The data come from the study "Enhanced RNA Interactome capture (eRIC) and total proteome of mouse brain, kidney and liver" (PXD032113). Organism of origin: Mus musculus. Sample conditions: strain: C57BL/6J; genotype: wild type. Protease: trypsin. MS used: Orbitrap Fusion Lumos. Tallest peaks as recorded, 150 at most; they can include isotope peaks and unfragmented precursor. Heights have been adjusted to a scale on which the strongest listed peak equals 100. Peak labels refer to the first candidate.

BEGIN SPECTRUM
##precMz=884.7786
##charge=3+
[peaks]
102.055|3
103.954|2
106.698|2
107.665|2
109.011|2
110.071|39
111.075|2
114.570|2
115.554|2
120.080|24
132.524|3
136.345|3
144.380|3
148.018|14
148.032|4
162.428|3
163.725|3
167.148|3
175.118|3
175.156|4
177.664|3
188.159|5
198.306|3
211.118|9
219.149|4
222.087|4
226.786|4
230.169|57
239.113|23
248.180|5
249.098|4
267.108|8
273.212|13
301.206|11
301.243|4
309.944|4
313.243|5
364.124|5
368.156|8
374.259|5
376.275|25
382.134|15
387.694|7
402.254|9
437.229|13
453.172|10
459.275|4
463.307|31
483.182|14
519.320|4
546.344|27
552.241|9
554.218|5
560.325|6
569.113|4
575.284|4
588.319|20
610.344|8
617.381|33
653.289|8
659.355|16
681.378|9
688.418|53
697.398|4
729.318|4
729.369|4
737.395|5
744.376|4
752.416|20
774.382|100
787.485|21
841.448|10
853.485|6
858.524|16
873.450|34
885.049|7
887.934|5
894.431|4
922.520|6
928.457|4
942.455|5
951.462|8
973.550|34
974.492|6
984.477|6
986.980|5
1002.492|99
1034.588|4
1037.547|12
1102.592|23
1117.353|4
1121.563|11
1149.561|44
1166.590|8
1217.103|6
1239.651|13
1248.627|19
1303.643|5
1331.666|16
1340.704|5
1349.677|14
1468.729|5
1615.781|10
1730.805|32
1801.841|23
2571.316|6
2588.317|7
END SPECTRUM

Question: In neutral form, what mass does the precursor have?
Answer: The value is 2651.314 Da, the product of (m/z − 1.00728) and 3.

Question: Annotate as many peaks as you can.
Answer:
376.275 → y1
463.307 → y2
610.344 → y3
681.378 → y4
752.416 → y5
922.520 → y7
1037.547 → y8
1166.590 → y9
1303.643 → y10
301.206 → b1
402.254 → b2
459.275 → b3
588.319 → b4
659.355 → b5
774.382 → b6
873.450 → b7
1002.492 → b8
1149.561 → b9
1248.627 → b10
1349.677 → b11
1615.781 → b13
1730.805 → b14
1801.841 → b15
546.344 → y3-CH4SO
617.381 → y4-CH4SO
688.418 → y5-CH4SO
787.485 → y6-CH4SO
858.524 → y7-CH4SO
973.550 → y8-CH4SO
1102.592 → y9-CH4SO
575.284 → y9-NH3 2+
1239.651 → y10-CH4SO
1340.704 → y11-CH4SO
984.477 → b8-H2O
1331.666 → b11-H2O
1468.729 → b12-H2O
273.212 → a1
374.259 → a2
560.325 → a4
974.492 → a8
1121.563 → a9
211.118 → internal TH-CO
239.113 → internal TH
249.098 → internal HE-H2O
267.108 → internal HE
364.124 → internal HED-H2O
368.156 → internal THE
382.134 → internal HED
453.172 → internal HEDA
483.182 → internal THED
102.055 → E immonium
110.071 → H immonium
120.080 → F immonium
230.169 → intact tag
111.075 → H immonium iso1

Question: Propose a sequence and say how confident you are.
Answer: [TMT6plex]-ATGEADVEFVTHEDAVAAM[Oxidation]SK[TMT6plex] (prob. 0.99)

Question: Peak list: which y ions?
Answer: y1, y2, y3, y4, y5, y7, y8, y9 and y10.

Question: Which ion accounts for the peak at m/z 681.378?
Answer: Peak m/z 681.378 -> y4: the last 4 residues (AMSK), charge 1+.